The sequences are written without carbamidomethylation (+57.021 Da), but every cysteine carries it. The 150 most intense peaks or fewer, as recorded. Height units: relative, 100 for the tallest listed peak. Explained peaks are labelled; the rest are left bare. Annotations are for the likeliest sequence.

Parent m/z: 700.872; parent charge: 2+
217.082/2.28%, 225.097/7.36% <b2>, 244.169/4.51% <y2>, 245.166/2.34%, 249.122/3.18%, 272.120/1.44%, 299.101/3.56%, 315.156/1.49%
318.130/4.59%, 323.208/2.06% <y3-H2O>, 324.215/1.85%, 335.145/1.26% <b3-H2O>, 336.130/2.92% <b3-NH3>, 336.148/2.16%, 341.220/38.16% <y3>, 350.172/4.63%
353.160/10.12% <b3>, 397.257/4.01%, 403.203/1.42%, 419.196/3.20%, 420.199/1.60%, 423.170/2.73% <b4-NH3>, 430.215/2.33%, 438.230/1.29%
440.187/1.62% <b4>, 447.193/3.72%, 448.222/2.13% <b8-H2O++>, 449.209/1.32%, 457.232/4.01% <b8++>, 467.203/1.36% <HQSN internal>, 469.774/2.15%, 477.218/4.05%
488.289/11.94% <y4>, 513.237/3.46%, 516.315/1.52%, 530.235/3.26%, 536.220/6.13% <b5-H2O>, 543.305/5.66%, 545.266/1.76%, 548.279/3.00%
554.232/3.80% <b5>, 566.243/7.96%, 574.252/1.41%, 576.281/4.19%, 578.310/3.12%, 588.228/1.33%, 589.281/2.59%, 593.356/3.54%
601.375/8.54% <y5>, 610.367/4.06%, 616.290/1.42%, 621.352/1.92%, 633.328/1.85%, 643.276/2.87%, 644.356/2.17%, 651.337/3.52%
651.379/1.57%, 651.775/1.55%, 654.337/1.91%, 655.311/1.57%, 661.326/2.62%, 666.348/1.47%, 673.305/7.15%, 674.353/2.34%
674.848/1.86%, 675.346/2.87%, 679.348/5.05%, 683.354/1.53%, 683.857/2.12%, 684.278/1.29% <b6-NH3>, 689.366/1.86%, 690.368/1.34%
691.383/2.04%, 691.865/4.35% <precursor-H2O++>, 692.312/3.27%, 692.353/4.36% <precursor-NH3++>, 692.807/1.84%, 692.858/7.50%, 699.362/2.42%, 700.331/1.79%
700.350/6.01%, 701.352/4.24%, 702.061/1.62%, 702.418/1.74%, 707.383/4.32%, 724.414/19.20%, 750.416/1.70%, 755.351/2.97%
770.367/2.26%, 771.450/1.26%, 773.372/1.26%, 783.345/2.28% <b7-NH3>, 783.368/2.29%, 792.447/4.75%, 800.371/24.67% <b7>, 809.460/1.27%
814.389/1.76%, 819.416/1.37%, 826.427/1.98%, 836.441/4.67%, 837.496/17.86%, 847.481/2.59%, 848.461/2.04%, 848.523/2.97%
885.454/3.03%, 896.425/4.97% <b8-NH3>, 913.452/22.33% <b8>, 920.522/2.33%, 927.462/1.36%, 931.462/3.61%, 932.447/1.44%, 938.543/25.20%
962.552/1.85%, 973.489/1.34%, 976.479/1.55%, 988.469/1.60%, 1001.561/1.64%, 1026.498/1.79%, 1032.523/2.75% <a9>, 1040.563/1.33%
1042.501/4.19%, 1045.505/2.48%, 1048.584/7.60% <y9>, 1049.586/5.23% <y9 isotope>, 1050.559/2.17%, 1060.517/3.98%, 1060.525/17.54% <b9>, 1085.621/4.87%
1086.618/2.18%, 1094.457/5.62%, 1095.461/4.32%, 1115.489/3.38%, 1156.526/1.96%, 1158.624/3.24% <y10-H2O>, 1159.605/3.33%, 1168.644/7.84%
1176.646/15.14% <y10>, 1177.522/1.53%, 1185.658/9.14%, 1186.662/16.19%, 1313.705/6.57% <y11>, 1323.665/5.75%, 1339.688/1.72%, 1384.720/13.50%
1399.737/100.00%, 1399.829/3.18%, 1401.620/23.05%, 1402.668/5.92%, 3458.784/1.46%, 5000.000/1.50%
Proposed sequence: SHQSNFVLFPPK (prob. 99%)
Matched intensity: 30%
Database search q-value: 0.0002

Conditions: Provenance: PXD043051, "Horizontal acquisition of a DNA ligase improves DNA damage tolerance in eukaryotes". Species: Adineta vaga. Sample conditions: material: whole animal soluble protein extract. Cleaved with trypsin. For these measurements the instrument was timsTOF Pro.